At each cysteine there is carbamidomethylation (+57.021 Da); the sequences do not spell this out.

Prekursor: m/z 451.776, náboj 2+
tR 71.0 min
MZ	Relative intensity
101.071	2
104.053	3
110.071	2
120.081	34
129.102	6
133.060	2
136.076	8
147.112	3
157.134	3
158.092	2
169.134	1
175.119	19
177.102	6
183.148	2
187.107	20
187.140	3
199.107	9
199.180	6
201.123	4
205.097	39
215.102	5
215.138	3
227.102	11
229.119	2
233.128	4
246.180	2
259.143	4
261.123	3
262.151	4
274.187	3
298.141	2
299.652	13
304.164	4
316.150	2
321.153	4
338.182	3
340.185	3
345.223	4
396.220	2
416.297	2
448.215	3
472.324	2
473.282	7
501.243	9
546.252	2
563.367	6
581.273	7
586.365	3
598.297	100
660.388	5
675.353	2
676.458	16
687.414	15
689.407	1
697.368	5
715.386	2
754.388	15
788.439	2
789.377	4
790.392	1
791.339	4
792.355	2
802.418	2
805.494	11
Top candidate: PELFLKR [0.95]
Mods: none | Molecular formula: C43H71N11O10 | Calculated monoisotopic mass: 901.5385 Da | Bonds covered: 5 of 6 | Precursor neutral mass: 901.537 Da
Assignments:
* 120.081 = imm. F
* 158.092 = y1-NH3
* 175.119 = y1
* 199.107 = a2
* 227.102 = b2
* 340.185 = b3
* 416.297 = y3
* 563.367 = y4
* 676.458 = y5
* 805.494 = y6

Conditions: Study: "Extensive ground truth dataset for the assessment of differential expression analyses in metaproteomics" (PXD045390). Cleavage enzyme: trypsin. Acquired on Orbitrap Exploris 480 with HCD.